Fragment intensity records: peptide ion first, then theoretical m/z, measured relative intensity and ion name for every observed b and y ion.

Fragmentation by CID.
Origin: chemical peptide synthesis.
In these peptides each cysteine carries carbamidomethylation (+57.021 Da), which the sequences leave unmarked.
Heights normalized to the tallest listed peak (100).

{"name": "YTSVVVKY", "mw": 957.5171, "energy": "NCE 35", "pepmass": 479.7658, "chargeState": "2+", "ions": [
  {"mz": 182.081, "i": 39, "ion": "y1"},
  {"mz": 265.118, "i": 41, "ion": "b2"},
  {"mz": 310.176, "i": 28, "ion": "y2"},
  {"mz": 352.150, "i": 2, "ion": "b3"},
  {"mz": 389.229, "i": 13, "ion": "b7^2+"},
  {"mz": 398.234, "i": 2, "ion": "y7^2+"},
  {"mz": 409.245, "i": 16, "ion": "y3"},
  {"mz": 451.219, "i": 13, "ion": "b4"},
  {"mz": 508.313, "i": 30, "ion": "y4"},
  {"mz": 550.287, "i": 9, "ion": "b5"},
  {"mz": 607.381, "i": 10, "ion": "y5"},
  {"mz": 649.356, "i": 20, "ion": "b6"},
  {"mz": 694.413, "i": 100, "ion": "y6"},
  {"mz": 777.451, "i": 43, "ion": "b7"},
  {"mz": 795.461, "i": 7, "ion": "y7"}
]}

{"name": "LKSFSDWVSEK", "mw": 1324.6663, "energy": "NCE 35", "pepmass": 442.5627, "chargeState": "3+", "ions": [
  {"mz": 147.113, "i": 2, "ion": "y1"},
  {"mz": 231.632, "i": 9, "ion": "y4^2+"},
  {"mz": 242.186, "i": 9, "ion": "b2"},
  {"mz": 276.155, "i": 2, "ion": "y2"},
  {"mz": 282.163, "i": 3, "ion": "b5^2+"},
  {"mz": 324.671, "i": 29, "ion": "y5^2+"},
  {"mz": 329.218, "i": 1, "ion": "b3"},
  {"mz": 339.676, "i": 30, "ion": "b6^2+"},
  {"mz": 363.187, "i": 100, "ion": "y3"},
  {"mz": 382.185, "i": 8, "ion": "y6^2+"},
  {"mz": 425.701, "i": 4, "ion": "y7^2+"},
  {"mz": 432.716, "i": 47, "ion": "b7^2+"},
  {"mz": 462.256, "i": 74, "ion": "y4"},
  {"mz": 476.287, "i": 3, "ion": "b4"},
  {"mz": 482.250, "i": 20, "ion": "b8^2+"},
  {"mz": 525.766, "i": 1, "ion": "b9^2+"},
  {"mz": 542.751, "i": 10, "ion": "y9^2+"},
  {"mz": 563.319, "i": 5, "ion": "b5"},
  {"mz": 590.288, "i": 1, "ion": "b10^2+"},
  {"mz": 606.798, "i": 15, "ion": "y10^2+"},
  {"mz": 648.335, "i": 19, "ion": "y5"},
  {"mz": 678.346, "i": 24, "ion": "b6"},
  {"mz": 763.362, "i": 6, "ion": "y6"},
  {"mz": 850.394, "i": 4, "ion": "y7"},
  {"mz": 864.425, "i": 12, "ion": "b7"}
]}

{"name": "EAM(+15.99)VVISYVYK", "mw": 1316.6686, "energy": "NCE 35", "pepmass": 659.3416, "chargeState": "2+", "ions": [
  {"mz": 310.176, "i": 18, "ion": "y2"},
  {"mz": 348.122, "i": 5, "ion": "b3"},
  {"mz": 409.245, "i": 10, "ion": "y3"},
  {"mz": 447.191, "i": 7, "ion": "b4"},
  {"mz": 485.784, "i": 1, "ion": "y8^2+"},
  {"mz": 546.259, "i": 18, "ion": "b5"},
  {"mz": 559.302, "i": 19, "ion": "y9^2+"},
  {"mz": 572.308, "i": 24, "ion": "y4"},
  {"mz": 594.820, "i": 10, "ion": "y10^2+"},
  {"mz": 746.375, "i": 7, "ion": "b7"},
  {"mz": 772.424, "i": 100, "ion": "y6"},
  {"mz": 871.492, "i": 54, "ion": "y7"},
  {"mz": 909.439, "i": 1, "ion": "b8"},
  {"mz": 970.561, "i": 18, "ion": "y8"},
  {"mz": 1008.507, "i": 3, "ion": "b9"},
  {"mz": 1117.596, "i": 2, "ion": "y9"},
  {"mz": 1171.570, "i": 3, "ion": "b10"}
]}

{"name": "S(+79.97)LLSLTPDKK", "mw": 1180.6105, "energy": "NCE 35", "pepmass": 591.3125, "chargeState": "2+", "ions": [
  {"mz": 275.208, "i": 68, "ion": "y2"},
  {"mz": 281.090, "i": 5, "ion": "b2"},
  {"mz": 390.235, "i": 7, "ion": "y3"},
  {"mz": 394.174, "i": 42, "ion": "b3"},
  {"mz": 394.729, "i": 11, "ion": "y7^2+"},
  {"mz": 451.271, "i": 39, "ion": "y8^2+"},
  {"mz": 481.206, "i": 10, "ion": "b4"},
  {"mz": 487.287, "i": 48, "ion": "y4"},
  {"mz": 507.813, "i": 36, "ion": "y9^2+"},
  {"mz": 518.260, "i": 3, "ion": "b9^2+"},
  {"mz": 695.338, "i": 10, "ion": "b6"},
  {"mz": 701.419, "i": 22, "ion": "y6"},
  {"mz": 788.451, "i": 100, "ion": "y7"},
  {"mz": 792.390, "i": 2, "ion": "b7"},
  {"mz": 901.535, "i": 14, "ion": "y8"},
  {"mz": 907.417, "i": 19, "ion": "b8"},
  {"mz": 1035.512, "i": 6, "ion": "b9"}
]}

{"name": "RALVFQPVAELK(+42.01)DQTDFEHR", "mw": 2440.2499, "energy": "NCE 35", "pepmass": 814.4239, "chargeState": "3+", "ions": [
  {"mz": 294.187, "i": 3, "ion": "b5^2+"},
  {"mz": 312.178, "i": 13, "ion": "y2"},
  {"mz": 341.230, "i": 2, "ion": "b3"},
  {"mz": 358.216, "i": 4, "ion": "b6^2+"},
  {"mz": 402.685, "i": 3, "ion": "y6^2+"},
  {"mz": 406.742, "i": 4, "ion": "b7^2+"},
  {"mz": 440.298, "i": 10, "ion": "b4"},
  {"mz": 441.220, "i": 15, "ion": "y3"},
  {"mz": 456.277, "i": 5, "ion": "b8^2+"},
  {"mz": 466.715, "i": 5, "ion": "y7^2+"},
  {"mz": 491.795, "i": 5, "ion": "b9^2+"},
  {"mz": 524.228, "i": 8, "ion": "y8^2+"},
  {"mz": 556.317, "i": 4, "ion": "b10^2+"},
  {"mz": 587.366, "i": 16, "ion": "b5"},
  {"mz": 588.289, "i": 32, "ion": "y4"},
  {"mz": 609.281, "i": 10, "ion": "y9^2+"},
  {"mz": 612.859, "i": 5, "ion": "b11^2+"},
  {"mz": 665.823, "i": 8, "ion": "y10^2+"},
  {"mz": 697.911, "i": 11, "ion": "b12^2+"},
  {"mz": 703.316, "i": 24, "ion": "y5"},
  {"mz": 715.425, "i": 62, "ion": "b6"},
  {"mz": 730.344, "i": 11, "ion": "y11^2+"},
  {"mz": 755.425, "i": 10, "ion": "b13^2+"},
  {"mz": 765.863, "i": 12, "ion": "y12^2+"},
  {"mz": 804.363, "i": 41, "ion": "y6"},
  {"mz": 863.923, "i": 19, "ion": "y14^2+"},
  {"mz": 869.978, "i": 8, "ion": "b15^2+"},
  {"mz": 911.546, "i": 28, "ion": "b8"},
  {"mz": 927.953, "i": 13, "ion": "y15^2+"},
  {"mz": 932.422, "i": 18, "ion": "y7"},
  {"mz": 982.583, "i": 23, "ion": "b9"},
  {"mz": 1001.026, "i": 11, "ion": "b17^2+"},
  {"mz": 1001.487, "i": 4, "ion": "y16^2+"},
  {"mz": 1047.449, "i": 59, "ion": "y8"},
  {"mz": 1051.021, "i": 2, "ion": "y17^2+"},
  {"mz": 1065.547, "i": 100, "ion": "b18^2+"},
  {"mz": 1111.626, "i": 35, "ion": "b10"},
  {"mz": 1134.076, "i": 18, "ion": "b19^2+"},
  {"mz": 1143.082, "i": 4, "ion": "y19^2+"},
  {"mz": 1217.555, "i": 27, "ion": "y9"},
  {"mz": 1224.710, "i": 15, "ion": "b11"},
  {"mz": 1330.639, "i": 9, "ion": "y10"},
  {"mz": 1394.815, "i": 9, "ion": "b12"},
  {"mz": 1459.681, "i": 5, "ion": "y11"},
  {"mz": 1509.842, "i": 13, "ion": "b13"},
  {"mz": 1530.718, "i": 7, "ion": "y12"},
  {"mz": 1637.901, "i": 1, "ion": "b14"},
  {"mz": 1726.839, "i": 3, "ion": "y14"}
]}

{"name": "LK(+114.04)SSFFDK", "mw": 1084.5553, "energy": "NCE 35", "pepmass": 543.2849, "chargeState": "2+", "ions": [
  {"mz": 262.140, "i": 5, "ion": "y2"},
  {"mz": 339.184, "i": 2, "ion": "b5^2+"},
  {"mz": 356.229, "i": 17, "ion": "b2"},
  {"mz": 409.208, "i": 7, "ion": "y3"},
  {"mz": 443.261, "i": 7, "ion": "b3"},
  {"mz": 470.232, "i": 4, "ion": "b7^2+"},
  {"mz": 486.743, "i": 33, "ion": "y7^2+"},
  {"mz": 530.293, "i": 4, "ion": "b4"},
  {"mz": 556.277, "i": 3, "ion": "y4"},
  {"mz": 643.309, "i": 13, "ion": "y5"},
  {"mz": 677.362, "i": 5, "ion": "b5"},
  {"mz": 730.341, "i": 100, "ion": "y6"},
  {"mz": 824.430, "i": 8, "ion": "b6"},
  {"mz": 939.457, "i": 12, "ion": "b7"},
  {"mz": 972.479, "i": 4, "ion": "y7"}
]}

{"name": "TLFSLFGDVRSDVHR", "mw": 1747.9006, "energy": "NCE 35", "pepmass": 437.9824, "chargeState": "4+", "ions": [
  {"mz": 206.127, "i": 2, "ion": "y3^2+"},
  {"mz": 215.139, "i": 10, "ion": "b2"},
  {"mz": 290.163, "i": 4, "ion": "y7^3+"},
  {"mz": 347.513, "i": 2, "ion": "y9^3+"},
  {"mz": 362.207, "i": 1, "ion": "b3"},
  {"mz": 396.535, "i": 8, "ion": "y10^3+"},
  {"mz": 463.241, "i": 5, "ion": "y12^3+"},
  {"mz": 492.254, "i": 1, "ion": "y8^2+"},
  {"mz": 512.264, "i": 100, "ion": "y13^3+"},
  {"mz": 520.765, "i": 16, "ion": "y9^2+"},
  {"mz": 562.324, "i": 2, "ion": "b5"},
  {"mz": 594.299, "i": 14, "ion": "y10^2+"},
  {"mz": 650.841, "i": 12, "ion": "y11^2+"},
  {"mz": 669.838, "i": 2, "ion": "b12^2+"},
  {"mz": 694.357, "i": 4, "ion": "y12^2+"}
]}

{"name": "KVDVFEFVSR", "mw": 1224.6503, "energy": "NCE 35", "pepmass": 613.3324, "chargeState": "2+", "ions": [
  {"mz": 228.171, "i": 5, "ion": "b2"},
  {"mz": 262.151, "i": 5, "ion": "y2"},
  {"mz": 343.198, "i": 10, "ion": "b3"},
  {"mz": 361.219, "i": 5, "ion": "y3"},
  {"mz": 442.266, "i": 9, "ion": "b4"},
  {"mz": 499.751, "i": 3, "ion": "y8^2+"},
  {"mz": 508.288, "i": 24, "ion": "y4"},
  {"mz": 526.277, "i": 4, "ion": "b9^2+"},
  {"mz": 549.285, "i": 3, "ion": "y9^2+"},
  {"mz": 589.334, "i": 14, "ion": "b5"},
  {"mz": 637.330, "i": 22, "ion": "y5"},
  {"mz": 718.377, "i": 11, "ion": "b6"},
  {"mz": 784.399, "i": 76, "ion": "y6"},
  {"mz": 865.445, "i": 3, "ion": "b7"},
  {"mz": 883.467, "i": 36, "ion": "y7"},
  {"mz": 964.514, "i": 6, "ion": "b8"},
  {"mz": 998.494, "i": 100, "ion": "y8"},
  {"mz": 1051.546, "i": 2, "ion": "b9"},
  {"mz": 1097.563, "i": 57, "ion": "y9"}
]}

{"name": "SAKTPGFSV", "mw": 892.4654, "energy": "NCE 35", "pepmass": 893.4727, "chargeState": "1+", "ions": [
  {"mz": 352.187, "i": 3, "ion": "y3"},
  {"mz": 388.219, "i": 6, "ion": "b4"},
  {"mz": 506.261, "i": 100, "ion": "y5"},
  {"mz": 542.293, "i": 1, "ion": "b6"},
  {"mz": 607.309, "i": 29, "ion": "y6"},
  {"mz": 689.362, "i": 12, "ion": "b7"},
  {"mz": 735.404, "i": 14, "ion": "y7"},
  {"mz": 776.394, "i": 10, "ion": "b8"}
]}